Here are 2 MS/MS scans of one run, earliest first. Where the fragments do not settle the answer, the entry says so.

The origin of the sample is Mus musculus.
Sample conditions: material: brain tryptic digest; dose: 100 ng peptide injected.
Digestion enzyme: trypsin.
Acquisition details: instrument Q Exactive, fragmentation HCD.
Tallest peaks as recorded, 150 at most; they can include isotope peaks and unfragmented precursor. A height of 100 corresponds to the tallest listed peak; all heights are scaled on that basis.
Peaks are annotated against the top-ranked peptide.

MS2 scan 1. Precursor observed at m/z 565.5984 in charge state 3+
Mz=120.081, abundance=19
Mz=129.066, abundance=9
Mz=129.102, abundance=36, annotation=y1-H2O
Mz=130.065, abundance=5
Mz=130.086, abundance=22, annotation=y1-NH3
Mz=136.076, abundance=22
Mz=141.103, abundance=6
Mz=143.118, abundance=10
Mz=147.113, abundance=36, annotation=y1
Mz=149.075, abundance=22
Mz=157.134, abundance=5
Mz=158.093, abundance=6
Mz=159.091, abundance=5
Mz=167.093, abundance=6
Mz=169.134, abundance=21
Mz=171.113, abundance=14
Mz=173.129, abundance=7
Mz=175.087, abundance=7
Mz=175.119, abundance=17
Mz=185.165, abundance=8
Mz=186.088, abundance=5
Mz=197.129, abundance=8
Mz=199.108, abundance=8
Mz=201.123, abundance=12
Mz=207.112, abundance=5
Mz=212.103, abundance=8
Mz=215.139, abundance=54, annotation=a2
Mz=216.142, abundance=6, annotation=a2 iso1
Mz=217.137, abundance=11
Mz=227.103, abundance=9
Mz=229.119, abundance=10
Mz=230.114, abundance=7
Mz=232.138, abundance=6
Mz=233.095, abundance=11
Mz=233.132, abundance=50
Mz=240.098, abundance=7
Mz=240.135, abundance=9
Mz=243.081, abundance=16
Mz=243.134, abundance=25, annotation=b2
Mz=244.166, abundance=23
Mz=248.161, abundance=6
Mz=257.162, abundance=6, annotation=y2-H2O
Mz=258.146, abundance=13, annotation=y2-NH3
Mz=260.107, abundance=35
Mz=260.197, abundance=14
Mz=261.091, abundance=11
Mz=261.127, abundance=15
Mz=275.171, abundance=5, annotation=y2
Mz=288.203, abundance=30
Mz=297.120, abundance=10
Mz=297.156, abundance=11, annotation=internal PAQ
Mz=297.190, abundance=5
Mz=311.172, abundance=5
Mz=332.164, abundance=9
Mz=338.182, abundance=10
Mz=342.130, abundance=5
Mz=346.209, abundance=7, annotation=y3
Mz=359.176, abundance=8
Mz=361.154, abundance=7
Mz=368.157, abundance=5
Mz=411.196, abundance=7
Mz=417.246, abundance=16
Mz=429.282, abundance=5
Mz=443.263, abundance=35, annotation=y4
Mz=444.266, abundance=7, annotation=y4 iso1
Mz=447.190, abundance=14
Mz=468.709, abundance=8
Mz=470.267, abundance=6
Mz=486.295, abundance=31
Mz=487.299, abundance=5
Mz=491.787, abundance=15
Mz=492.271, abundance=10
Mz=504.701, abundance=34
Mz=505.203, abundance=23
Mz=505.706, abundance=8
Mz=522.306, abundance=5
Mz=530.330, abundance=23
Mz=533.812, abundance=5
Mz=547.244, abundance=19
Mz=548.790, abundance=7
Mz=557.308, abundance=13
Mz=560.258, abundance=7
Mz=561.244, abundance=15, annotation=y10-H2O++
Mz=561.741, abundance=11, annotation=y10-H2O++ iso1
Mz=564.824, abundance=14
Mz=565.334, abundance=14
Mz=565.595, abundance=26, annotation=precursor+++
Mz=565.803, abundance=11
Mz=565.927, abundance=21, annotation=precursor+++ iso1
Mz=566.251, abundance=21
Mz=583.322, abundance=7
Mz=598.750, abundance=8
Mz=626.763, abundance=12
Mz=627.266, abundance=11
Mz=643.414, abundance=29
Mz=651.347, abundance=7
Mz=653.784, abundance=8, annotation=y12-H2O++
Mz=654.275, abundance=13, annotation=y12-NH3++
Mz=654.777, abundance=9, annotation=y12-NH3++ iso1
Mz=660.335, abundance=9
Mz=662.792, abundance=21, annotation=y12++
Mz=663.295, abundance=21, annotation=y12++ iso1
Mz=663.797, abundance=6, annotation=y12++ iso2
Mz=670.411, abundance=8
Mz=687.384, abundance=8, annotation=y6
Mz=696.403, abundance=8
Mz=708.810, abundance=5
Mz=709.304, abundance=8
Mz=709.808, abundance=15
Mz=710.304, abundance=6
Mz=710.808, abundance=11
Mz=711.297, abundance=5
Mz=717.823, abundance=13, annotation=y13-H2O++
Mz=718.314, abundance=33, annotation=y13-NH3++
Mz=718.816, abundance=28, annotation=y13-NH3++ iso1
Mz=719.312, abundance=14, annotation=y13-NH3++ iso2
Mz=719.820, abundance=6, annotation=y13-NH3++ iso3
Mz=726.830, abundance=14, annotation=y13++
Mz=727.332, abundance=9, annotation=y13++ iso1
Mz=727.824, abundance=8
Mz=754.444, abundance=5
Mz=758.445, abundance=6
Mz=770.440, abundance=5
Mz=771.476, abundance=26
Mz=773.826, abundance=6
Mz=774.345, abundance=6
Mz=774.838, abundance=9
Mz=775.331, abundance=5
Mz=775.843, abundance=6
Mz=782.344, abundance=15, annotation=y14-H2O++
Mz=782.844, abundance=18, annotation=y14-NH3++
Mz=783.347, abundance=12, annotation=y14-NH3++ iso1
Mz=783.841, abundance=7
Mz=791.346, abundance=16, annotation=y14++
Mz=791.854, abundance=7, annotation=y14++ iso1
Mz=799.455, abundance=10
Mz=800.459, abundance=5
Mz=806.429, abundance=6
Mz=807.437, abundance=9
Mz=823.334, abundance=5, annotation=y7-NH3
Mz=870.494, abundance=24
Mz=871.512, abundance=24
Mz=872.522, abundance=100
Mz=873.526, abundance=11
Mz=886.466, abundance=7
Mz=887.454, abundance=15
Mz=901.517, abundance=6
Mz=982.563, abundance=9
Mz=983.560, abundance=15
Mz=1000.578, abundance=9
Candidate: LEQGQAIDDLMPAQK, carrying a calcium ion in place of two protons (+37.947 Da) at an undetermined site
Certainty: strong, 90%
Neutral mass: 1693.773 Da

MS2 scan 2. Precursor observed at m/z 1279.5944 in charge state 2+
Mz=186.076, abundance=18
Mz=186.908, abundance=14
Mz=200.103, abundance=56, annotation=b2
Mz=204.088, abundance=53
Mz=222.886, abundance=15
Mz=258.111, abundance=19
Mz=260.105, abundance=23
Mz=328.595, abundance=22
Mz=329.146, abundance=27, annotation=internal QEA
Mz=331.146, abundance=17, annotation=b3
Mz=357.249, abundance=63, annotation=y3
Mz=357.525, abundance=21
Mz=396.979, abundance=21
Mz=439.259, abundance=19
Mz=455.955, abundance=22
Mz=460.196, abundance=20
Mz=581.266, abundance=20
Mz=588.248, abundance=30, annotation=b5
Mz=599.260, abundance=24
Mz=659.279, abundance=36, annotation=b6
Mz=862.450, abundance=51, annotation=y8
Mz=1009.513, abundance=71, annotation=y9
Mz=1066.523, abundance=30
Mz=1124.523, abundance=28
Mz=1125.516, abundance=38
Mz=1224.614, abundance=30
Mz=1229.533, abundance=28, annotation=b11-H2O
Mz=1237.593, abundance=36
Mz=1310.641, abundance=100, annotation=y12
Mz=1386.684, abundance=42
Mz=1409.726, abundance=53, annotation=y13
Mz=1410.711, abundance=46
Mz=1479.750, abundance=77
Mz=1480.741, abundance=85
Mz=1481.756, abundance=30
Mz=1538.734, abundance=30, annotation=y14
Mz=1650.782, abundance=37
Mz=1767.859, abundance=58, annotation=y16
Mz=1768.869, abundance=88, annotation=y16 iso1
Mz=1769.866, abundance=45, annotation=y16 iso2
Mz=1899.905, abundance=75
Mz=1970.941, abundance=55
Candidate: AQMQEAMTQEVSDVFSDTTTPIK at M+1
Certainty: weak, 60%
Also possible: AQMQEAMTQ(deam)EVSDVFSDTTTPIK [very weak, 30%]
Neutral mass: 2557.174 Da (M+1 peak)